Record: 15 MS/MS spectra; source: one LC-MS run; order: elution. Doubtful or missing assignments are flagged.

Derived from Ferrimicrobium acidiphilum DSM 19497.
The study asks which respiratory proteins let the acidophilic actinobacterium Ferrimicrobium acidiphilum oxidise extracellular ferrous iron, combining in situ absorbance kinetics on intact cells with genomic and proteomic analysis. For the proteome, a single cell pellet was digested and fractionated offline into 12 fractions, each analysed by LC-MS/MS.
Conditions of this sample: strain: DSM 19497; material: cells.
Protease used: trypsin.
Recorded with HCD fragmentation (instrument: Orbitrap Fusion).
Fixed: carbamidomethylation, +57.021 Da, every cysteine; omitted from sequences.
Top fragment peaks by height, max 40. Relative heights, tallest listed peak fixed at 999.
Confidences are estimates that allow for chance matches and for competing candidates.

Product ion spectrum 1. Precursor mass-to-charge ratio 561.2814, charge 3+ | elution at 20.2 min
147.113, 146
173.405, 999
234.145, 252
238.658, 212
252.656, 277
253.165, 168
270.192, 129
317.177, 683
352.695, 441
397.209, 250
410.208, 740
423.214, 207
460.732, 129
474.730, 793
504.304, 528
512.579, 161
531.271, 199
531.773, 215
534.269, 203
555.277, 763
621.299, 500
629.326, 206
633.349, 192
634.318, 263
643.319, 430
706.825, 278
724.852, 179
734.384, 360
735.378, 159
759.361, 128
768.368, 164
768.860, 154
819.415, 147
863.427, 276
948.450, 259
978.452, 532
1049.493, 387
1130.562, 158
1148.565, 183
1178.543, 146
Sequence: LRPHEADELSHYSK
Chance of being right: 99%
Other candidates: none in contention
Matched peaks: 147.113 y1, 234.145 y2, 252.656 b4++, 253.165 b2-NH3, 270.192 b2, 317.177 b5++, 352.695 b6++, 397.209 y3, 410.208 b7++, 423.214 y7-H2O++, 474.730 b8++, 504.304 b4, 531.271 b9++, 531.773 b9++ 13C, 534.269 y4, 555.277 parent-H2O+++, 621.299 y5, 633.349 b5, 634.318 b11-H2O++, 643.319 b11++, 706.825 y12++, 724.852 b12++, 734.384 y6, 759.361 b13-H2O++, 768.368 b13++, 819.415 b7, 863.427 y7, 948.450 b8, 978.452 y8, 1049.493 y9, 1130.562 b10-H2O, 1148.565 b10, 1178.543 y10

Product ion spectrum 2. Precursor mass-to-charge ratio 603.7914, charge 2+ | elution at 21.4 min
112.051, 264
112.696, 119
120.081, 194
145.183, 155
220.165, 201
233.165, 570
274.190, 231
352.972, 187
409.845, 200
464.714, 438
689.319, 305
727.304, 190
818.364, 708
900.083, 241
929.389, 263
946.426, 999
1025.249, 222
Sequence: FIQENADDVR
Chance of being right: 90%
Other candidates: none in contention
Matched peaks: 120.081 Imm-F, 233.165 a2, 274.190 y2, 464.714 y8-H2O++, 689.319 y6, 818.364 b7, 929.389 y8-NH3, 946.426 y8

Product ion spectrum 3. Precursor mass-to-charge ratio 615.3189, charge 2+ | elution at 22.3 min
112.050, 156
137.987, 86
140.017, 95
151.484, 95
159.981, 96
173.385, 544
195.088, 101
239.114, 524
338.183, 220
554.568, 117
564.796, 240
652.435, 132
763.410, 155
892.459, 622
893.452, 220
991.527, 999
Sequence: THVESVVTAMR
Chance of being right: 90%
Other candidates: none in contention
Matched peaks: 239.114 b2, 338.183 b3, 564.796 y10++, 763.410 y7, 892.459 y8, 991.527 y9

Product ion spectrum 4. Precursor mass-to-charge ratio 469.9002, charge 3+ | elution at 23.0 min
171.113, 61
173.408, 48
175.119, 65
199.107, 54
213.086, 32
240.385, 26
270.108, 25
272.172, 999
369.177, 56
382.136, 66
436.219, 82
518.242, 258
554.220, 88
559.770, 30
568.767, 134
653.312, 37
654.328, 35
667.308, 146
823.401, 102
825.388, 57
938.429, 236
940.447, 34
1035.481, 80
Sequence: TPDGVITAHEDPR
Chance of being right: 90%
Other candidates: none in contention
Matched peaks: 171.113 a2, 175.119 y1, 199.107 b2, 213.086 internal-PD, 270.108 internal-PDG, 272.172 y2, 369.177 internal-PDGV, 382.136 internal-HED, 436.219 y12+++, 559.770 b11-H2O++, 568.767 b11++, 653.312 y5, 825.388 y7

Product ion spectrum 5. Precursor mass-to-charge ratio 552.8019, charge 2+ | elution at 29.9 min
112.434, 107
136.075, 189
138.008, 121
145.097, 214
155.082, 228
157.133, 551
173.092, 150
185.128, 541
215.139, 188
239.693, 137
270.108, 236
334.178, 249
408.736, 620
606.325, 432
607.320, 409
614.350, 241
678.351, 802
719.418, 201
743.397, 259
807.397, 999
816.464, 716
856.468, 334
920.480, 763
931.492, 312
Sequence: ALLEAAM[Oxidation]ELK
Chance of being right: 90%
Other candidates: none in contention
Matched peaks: 157.133 a2, 185.128 b2, 607.320 y5, 614.350 y6-CH4SO, 678.351 y6, 743.397 y7-CH4SO, 807.397 y7, 920.480 y8

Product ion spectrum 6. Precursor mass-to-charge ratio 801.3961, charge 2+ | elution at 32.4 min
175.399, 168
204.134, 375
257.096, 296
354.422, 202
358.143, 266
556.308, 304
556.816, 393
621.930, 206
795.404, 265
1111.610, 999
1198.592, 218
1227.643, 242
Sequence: [Acetyl]-TMTDPAQQEQIIGK
Chance of being right: 60%
Other candidates: none in contention
Matched peaks: 204.134 y2, 257.096 b2-H2O, 358.143 b3-H2O, 556.308 y10++, 1111.610 y10

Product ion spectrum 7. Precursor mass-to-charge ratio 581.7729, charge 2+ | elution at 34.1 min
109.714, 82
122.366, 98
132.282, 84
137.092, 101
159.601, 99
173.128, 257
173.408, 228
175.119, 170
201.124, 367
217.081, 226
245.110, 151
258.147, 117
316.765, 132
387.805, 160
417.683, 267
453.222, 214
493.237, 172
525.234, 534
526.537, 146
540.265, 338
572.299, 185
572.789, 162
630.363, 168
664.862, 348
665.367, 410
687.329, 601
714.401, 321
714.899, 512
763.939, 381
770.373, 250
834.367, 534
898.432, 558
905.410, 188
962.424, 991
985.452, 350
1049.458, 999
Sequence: ISGAM[Oxidation]FSMFR
Chance of being right: 99%
Other candidates: none in contention
Matched peaks: 173.128 a2, 175.119 y1, 201.124 b2, 258.147 b3, 417.683 y6++, 453.222 y3, 493.237 y9-CH4SO++, 525.234 y9++, 540.265 y4, 687.329 y5, 770.373 y6-CH4SO, 834.367 y6, 898.432 y8-CH4SO, 905.410 y7, 962.424 y8, 985.452 y9-CH4SO, 1049.458 y9

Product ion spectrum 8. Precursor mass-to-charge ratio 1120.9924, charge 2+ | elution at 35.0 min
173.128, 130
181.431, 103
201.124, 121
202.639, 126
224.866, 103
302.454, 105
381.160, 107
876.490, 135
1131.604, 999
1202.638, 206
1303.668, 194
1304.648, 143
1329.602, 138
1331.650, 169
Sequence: WNDEM[Oxidation]MDTAPSATSELSALR
Chance of being right: 30%
Other candidates: WNDEMM[Oxidation]DTAPSATSELSALR (25%)
Matched peaks for the first candidate: 173.128 internal-LS-CO, 201.124 internal-LS, 876.490 y8, 1131.604 y11, 1202.638 y12, 1303.668 y13

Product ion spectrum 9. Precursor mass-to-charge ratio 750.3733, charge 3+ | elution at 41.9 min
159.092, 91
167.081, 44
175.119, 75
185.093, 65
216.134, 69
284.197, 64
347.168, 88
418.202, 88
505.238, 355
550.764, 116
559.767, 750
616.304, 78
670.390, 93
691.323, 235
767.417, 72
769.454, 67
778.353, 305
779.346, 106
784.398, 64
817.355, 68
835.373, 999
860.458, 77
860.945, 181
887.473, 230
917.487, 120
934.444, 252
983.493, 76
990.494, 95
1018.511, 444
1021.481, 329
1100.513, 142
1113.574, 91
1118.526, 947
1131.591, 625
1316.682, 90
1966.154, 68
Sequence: SKLFFTYMLPSVGSWSAGDR
Chance of being right: 99%
Other candidates: none in contention
Matched peaks: 159.092 Imm-W, 167.081 internal-PS-H2O, 175.119 y1, 185.093 internal-PS, 216.134 b2, 347.168 y3, 418.202 y4, 505.238 y5, 550.764 y11-H2O++, 559.767 y11++, 616.304 y12++, 691.323 y6, 778.353 y7, 817.355 y8-H2O, 835.373 y8, 887.473 b7, 934.444 y9, 1018.511 b8, 1021.481 y10, 1100.513 y11-H2O, 1113.574 b9-H2O, 1118.526 y11, 1131.591 b9

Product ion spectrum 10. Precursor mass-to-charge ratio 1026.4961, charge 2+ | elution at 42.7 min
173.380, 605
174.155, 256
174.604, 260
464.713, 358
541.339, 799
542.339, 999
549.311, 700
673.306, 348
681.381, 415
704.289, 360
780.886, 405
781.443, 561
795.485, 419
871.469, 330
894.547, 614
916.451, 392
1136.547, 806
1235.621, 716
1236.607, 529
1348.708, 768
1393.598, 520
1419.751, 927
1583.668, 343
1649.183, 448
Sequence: ADM[Oxidation]DALALVEETDLPFASK
Chance of being right: 90%
Other candidates: none in contention
Matched peaks: 549.311 y5, 704.289 b7, 916.451 b9, 1136.547 y10, 1235.621 y11, 1348.708 y12, 1419.751 y13

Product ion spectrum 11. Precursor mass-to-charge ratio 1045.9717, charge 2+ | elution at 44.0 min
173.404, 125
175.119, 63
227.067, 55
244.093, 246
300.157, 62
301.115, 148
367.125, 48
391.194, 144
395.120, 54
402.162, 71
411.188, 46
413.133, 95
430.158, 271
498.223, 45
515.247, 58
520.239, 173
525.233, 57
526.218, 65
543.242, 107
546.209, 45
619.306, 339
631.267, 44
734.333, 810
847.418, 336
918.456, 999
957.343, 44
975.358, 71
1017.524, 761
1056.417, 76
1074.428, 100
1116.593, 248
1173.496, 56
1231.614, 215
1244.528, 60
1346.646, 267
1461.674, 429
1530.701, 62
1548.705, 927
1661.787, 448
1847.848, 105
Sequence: DQGELSDDDVVAIDVESER
Chance of being right: 99%
Other candidates: none in contention
Matched peaks: 175.119 y1, 227.067 b2-NH3, 244.093 b2, 300.157 internal-GEL, 301.115 b3, 391.194 y3, 402.162 a4, 413.133 b4-NH3, 430.158 b4, 515.247 a5, 520.239 y4, 525.233 b5-H2O, 526.218 b5-NH3, 543.242 b5, 619.306 y5, 734.333 y6, 847.418 y7, 918.456 y8, 957.343 b9-H2O, 975.358 b9, 1017.524 y9, 1056.417 b10-H2O, 1074.428 b10, 1116.593 y10, 1173.496 b11, 1231.614 y11, 1244.528 b12, 1346.646 y12, 1461.674 y13, 1530.701 y14-H2O, 1548.705 y14, 1661.787 y15, 1847.848 y17

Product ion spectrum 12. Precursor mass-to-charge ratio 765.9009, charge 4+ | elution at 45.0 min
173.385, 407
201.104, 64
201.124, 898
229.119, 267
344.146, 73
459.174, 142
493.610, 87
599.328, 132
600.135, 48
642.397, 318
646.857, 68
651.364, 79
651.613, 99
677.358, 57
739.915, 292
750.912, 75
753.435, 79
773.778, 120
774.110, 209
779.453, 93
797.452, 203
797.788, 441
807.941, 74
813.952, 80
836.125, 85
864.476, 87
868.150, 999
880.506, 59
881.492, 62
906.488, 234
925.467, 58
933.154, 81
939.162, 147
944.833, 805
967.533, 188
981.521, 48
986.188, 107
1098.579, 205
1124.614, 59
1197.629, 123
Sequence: DIDDPDAPIRVEVFPAIVMSTHPLASVR
Chance of being right: 90%
Other candidates: none in contention
Matched peaks: 201.124 a2, 229.119 b2, 344.146 b3, 459.174 b4, 493.610 y14+++, 599.328 y11++, 642.397 y6, 646.857 y12-H2O++, 739.915 y14++, 773.778 y21+++, 774.110 y21+++ 13C, 779.453 y7, 797.452 y22+++, 797.788 y22+++ 13C, 868.150 y24+++, 880.506 y8, 906.488 y25+++, 944.833 y26+++, 967.533 y9, 1098.579 y10, 1197.629 y11

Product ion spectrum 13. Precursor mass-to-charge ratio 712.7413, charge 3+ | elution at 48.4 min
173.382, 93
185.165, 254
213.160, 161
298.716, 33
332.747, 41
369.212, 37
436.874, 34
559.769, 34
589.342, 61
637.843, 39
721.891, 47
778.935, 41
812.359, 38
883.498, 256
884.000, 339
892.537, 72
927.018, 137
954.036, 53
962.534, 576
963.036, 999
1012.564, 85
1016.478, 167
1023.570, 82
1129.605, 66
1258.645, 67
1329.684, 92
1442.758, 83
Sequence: LVASPLLLAELEDVLCRPK
Chance of being right: 90%
Other candidates: none in contention
Matched peaks: 185.165 a2, 213.160 b2, 369.212 internal-ASPL, 721.891 y12++, 883.498 y15++, 884.000 y15++ 13C, 927.018 y16++, 962.534 y17++, 963.036 y17++ 13C, 1129.605 y9, 1258.645 y10, 1329.684 y11, 1442.758 y12

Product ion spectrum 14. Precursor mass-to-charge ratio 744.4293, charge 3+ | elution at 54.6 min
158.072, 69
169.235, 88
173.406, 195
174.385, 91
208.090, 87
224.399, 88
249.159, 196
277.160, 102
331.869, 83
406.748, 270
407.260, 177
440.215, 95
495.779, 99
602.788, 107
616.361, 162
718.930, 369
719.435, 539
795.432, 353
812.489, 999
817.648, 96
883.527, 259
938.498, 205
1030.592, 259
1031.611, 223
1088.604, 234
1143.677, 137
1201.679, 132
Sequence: LYYLEIPPVLFAPVVEAVAK
Chance of being right: 90%
Other candidates: none in contention
Matched peaks: 249.159 a2, 406.748 y8++, 440.215 b3, 616.361 y6, 718.930 y14++, 719.435 y14++ 13C, 795.432 b6, 812.489 y8, 883.527 y9, 1030.592 y10, 1088.604 b9, 1143.677 y11, 1201.679 b10

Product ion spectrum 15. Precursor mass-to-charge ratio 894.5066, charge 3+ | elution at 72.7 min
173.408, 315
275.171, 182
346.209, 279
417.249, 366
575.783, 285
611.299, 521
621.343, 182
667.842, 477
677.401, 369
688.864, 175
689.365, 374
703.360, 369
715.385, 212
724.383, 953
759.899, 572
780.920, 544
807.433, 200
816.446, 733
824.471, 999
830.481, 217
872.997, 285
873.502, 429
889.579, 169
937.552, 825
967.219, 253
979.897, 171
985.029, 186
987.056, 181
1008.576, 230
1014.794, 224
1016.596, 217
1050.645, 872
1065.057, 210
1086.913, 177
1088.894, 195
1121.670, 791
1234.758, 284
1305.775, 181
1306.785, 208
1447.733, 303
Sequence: ILPGAHQLSTGTAEAIALLFFLAAAGK
Chance of being right: 90%
Other candidates: none in contention
Matched peaks: 275.171 y3, 346.209 y4, 417.249 y5, 677.401 y7, 688.864 b14++, 715.385 b15-H2O++, 724.383 b15++, 780.920 b16++, 807.433 y8-NH3, 816.446 b17++, 824.471 y8, 830.481 b8, 872.997 b18++, 873.502 b18++ 13C, 937.552 y9, 1050.645 y10, 1121.670 y11, 1234.758 y12, 1305.775 y13, 1306.785 y13 13C, 1447.733 b15